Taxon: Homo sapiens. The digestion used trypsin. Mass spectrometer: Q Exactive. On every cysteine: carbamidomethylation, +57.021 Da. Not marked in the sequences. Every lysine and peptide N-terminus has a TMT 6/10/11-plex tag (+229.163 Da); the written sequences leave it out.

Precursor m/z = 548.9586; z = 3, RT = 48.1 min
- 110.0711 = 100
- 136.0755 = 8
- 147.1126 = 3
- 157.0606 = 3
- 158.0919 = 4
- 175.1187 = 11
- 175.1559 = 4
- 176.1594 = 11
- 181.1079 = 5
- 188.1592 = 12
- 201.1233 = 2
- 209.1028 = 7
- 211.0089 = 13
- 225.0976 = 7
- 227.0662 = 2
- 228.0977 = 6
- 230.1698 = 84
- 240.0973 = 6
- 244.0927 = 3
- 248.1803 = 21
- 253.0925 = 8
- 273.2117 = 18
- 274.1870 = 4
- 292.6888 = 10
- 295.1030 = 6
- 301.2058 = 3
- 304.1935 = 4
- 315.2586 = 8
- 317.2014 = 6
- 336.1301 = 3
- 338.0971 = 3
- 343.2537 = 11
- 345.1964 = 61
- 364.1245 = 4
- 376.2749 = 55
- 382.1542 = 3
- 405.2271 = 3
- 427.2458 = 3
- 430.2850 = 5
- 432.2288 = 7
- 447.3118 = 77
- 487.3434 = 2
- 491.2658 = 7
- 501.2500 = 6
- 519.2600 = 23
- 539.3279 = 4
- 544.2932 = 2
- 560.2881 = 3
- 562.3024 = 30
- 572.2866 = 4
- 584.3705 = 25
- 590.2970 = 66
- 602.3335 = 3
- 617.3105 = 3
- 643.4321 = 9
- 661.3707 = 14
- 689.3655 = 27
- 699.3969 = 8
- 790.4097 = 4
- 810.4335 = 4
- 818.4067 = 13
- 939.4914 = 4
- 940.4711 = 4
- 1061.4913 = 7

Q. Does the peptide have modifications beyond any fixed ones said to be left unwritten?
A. Yes, the peptide has deamidation on N1.

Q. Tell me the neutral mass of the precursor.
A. Multiplying (m/z − 1.00728) by 3 gives a neutral mass of 1643.854 Da.

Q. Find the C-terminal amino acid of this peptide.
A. Lysine [K].

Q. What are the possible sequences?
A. N(+0.98)SSAVEQDHAK, 0.99

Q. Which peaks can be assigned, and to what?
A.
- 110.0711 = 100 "Imm-H"
- 136.0755 = 8 "none"
- 147.1126 = 3 "none"
- 157.0606 = 3 "none"
- 158.0919 = 4 "none"
- 175.1187 = 11 "none"
- 175.1559 = 4 "none"
- 176.1594 = 11 "none"
- 181.1079 = 5 "int HA-28"
- 188.1592 = 12 "none"
- 201.1233 = 2 "none"
- 209.1028 = 7 "int HA"
- 211.0089 = 13 "none"
- 225.0976 = 7 "int DH-28"
- 227.0662 = 2 "none"
- 228.0977 = 6 "none"
- 230.1698 = 84 "cleaved tag"
- 240.0973 = 6 "none"
- 244.0927 = 3 "int QD"
- 248.1803 = 21 "none"
- 253.0925 = 8 "int DH"
- 273.2117 = 18 "none"
- 274.1870 = 4 "none"
- 292.6888 = 10 "y3(2+)"
- 295.1030 = 6 "none"
- 301.2058 = 3 "none"
- 304.1935 = 4 "none"
- 315.2586 = 8 "none"
- 317.2014 = 6 "a1"
- 336.1301 = 3 "none"
- 338.0971 = 3 "none"
- 343.2537 = 11 "none"
- 345.1964 = 61 "b1"
- 364.1245 = 4 "none"
- 376.2749 = 55 "y1"
- 382.1542 = 3 "none"
- 405.2271 = 3 "y5-18(2+)"
- 427.2458 = 3 "none"
- 430.2850 = 5 "y2-17"
- 432.2288 = 7 "b2"
- 447.3118 = 77 "y2"
- 487.3434 = 2 "none"
- 491.2658 = 7 "a3"
- 501.2500 = 6 "b3-18"
- 519.2600 = 23 "b3"
- 539.3279 = 4 "none"
- 544.2932 = 2 "none"
- 560.2881 = 3 "none"
- 562.3024 = 30 "a4"
- 572.2866 = 4 "b4-18"
- 584.3705 = 25 "y3"
- 590.2970 = 66 "b4"
- 602.3335 = 3 "none"
- 617.3105 = 3 "none"
- 643.4321 = 9 "none"
- 661.3707 = 14 "a5"
- 689.3655 = 27 "b5"
- 699.3969 = 8 "y4"
- 790.4097 = 4 "a6"
- 810.4335 = 4 "y5-17"
- 818.4067 = 13 "b6"
- 939.4914 = 4 "none"
- 940.4711 = 4 "none"
- 1061.4913 = 7 "b8"

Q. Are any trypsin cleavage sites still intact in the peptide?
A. Missed sites: 0.

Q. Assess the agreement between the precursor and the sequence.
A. The calculated value is m/z 548.9580, and the resulting error is +1.2 ppm.

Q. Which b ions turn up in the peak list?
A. b1, b2, b3, b4, b5, b6 and b8.

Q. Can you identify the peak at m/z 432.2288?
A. The peak at m/z 432.2288 is b2: the first 2 residues (NS), charge 1+.